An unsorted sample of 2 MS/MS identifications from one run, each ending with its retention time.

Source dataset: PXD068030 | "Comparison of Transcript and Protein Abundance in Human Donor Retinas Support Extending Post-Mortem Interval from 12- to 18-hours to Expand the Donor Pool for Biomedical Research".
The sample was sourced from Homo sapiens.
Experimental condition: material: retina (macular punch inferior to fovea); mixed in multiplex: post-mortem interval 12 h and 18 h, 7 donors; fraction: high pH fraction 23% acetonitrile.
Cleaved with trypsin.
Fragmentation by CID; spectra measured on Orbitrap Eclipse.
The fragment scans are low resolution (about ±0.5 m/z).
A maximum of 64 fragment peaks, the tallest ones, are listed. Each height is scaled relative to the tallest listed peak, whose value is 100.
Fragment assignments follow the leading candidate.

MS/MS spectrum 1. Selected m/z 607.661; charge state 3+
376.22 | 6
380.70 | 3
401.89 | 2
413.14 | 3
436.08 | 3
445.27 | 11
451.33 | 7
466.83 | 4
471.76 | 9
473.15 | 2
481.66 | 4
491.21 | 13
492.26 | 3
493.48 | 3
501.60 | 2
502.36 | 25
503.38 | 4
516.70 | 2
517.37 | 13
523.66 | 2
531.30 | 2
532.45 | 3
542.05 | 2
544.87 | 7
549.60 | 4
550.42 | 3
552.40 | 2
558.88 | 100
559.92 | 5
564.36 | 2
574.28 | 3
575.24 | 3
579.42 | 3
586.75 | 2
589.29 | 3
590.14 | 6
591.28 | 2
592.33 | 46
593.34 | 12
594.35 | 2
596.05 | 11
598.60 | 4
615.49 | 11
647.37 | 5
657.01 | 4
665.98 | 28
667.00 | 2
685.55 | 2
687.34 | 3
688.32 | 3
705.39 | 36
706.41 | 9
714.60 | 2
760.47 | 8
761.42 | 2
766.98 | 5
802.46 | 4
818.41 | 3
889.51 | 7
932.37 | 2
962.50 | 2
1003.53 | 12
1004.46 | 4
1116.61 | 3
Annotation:
376.22,y3
445.27,b5²⁺
466.83,y8²⁺
491.21,y4
492.26,y4 isotope
502.36,b6²⁺
532.45,b2
558.88,b7²⁺
574.28,y5-H2O
592.33,y5
593.34,y5 isotope
615.49,b8²⁺
647.37,b3
665.98,b9²⁺
687.34,y6-H2O
705.39,y6
706.41,y6 isotope
760.47,b4
761.42,b4 isotope
766.98,b11²⁺
818.41,y7
889.51,b5
1003.53,b6
1004.46,b6 isotope
1116.61,b7
Proposed sequence: (tmtpro)-NLDLENLITDSNR, probability 99%
Elution time: 76.3 minutes

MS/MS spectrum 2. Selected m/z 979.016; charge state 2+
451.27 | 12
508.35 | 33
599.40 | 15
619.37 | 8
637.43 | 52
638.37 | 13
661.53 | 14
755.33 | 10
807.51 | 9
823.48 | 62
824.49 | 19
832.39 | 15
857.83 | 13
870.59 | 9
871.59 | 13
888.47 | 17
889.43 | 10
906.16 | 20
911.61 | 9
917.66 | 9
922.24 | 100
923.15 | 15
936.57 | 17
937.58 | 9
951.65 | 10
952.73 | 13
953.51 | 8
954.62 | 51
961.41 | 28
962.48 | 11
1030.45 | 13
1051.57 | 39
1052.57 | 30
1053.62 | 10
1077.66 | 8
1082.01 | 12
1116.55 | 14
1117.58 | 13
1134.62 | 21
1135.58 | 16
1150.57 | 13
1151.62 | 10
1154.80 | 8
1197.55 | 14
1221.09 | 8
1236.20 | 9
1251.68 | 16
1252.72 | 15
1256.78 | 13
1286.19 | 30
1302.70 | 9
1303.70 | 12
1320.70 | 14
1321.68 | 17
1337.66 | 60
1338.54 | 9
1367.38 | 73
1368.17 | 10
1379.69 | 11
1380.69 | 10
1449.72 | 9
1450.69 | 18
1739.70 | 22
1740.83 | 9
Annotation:
451.27,y1
508.35,y2
619.37,y3-H2O
637.43,y3
638.37,y3 isotope
807.51,b7
823.48,y4
824.49,y4 isotope
888.47,b8-H2O
936.57,y5
937.58,y5 isotope
1051.57,y6
1052.57,y6 isotope
1116.55,b10-H2O
1134.62,b10
1135.58,b10 isotope
1150.57,y7
1151.62,y7 isotope
1251.68,y8
1252.72,y8 isotope
1302.70,b11-H2O
1303.70,b11-NH3
1320.70,b11
1379.69,y9
1380.69,y9 isotope
1449.72,b12
Proposed sequence: TTDIFQTVDLWEGK(tmtpro), probability 99%
Elution time: 88.4 minutes